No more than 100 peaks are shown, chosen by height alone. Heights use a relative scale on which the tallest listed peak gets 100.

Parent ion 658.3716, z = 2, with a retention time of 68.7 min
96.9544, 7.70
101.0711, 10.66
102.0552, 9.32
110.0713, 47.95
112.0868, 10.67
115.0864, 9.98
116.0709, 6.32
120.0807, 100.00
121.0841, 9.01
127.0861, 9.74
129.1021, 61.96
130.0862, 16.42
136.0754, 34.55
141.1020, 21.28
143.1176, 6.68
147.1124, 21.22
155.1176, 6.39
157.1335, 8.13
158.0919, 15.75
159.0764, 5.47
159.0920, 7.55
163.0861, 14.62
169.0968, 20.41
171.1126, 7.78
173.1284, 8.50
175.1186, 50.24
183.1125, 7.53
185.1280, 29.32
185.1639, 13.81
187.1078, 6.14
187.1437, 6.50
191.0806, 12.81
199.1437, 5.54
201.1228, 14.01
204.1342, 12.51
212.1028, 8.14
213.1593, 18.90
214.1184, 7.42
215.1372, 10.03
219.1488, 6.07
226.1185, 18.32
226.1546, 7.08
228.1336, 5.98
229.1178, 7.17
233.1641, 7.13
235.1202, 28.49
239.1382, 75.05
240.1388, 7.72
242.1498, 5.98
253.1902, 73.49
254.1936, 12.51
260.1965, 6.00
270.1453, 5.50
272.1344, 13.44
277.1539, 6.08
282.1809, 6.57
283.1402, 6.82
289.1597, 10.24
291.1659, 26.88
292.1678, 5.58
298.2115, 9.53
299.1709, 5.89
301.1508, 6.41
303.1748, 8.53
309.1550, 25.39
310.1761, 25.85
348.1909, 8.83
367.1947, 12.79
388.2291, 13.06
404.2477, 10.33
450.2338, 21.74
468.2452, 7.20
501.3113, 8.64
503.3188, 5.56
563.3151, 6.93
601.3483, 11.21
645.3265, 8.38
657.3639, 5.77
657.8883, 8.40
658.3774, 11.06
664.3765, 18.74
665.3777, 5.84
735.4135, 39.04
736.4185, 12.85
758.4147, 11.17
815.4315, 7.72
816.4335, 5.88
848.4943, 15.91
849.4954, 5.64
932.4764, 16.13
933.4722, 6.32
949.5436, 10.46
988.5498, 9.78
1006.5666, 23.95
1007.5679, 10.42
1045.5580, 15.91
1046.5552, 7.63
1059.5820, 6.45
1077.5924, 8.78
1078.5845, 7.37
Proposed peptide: [Formyl]-LPAGTIAYLVNR (0.85)
Elemental formula: C60H98N16O17
Precursor error: -0.7 ppm
Share of listed intensity explained: 35%
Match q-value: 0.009
Neutral mass: 1314.729 Da
Order taken from the database: L1-P2
Ions assigned:
mz,ion
112.0868,R-NH3 immonium
136.0754,Y immonium
158.0919,y1-NH3
175.1186,y1
226.1185,internal PAG
239.1382,b2
240.1388,b2 isotope
272.1344,y2-NH3
282.1809,a3
289.1597,y2
310.1761,b3
348.1909,internal IAY
367.1947,b4
388.2291,y3
450.2338,b5-H2O
468.2452,b5
501.3113,y4
563.3151,b6-H2O
664.3765,y5
665.3777,y5 isotope
735.4135,y6
736.4185,y6 isotope
815.4315,b8
816.4335,b8 isotope
848.4943,y7
849.4954,y7 isotope
949.5436,y8
988.5498,y9-H2O
1006.5666,y9
1007.5679,y9 isotope
1059.5820,y10-H2O
1077.5924,y10

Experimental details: The protein sample was treated with trypsin for digestion. Fragmentation type: HCD.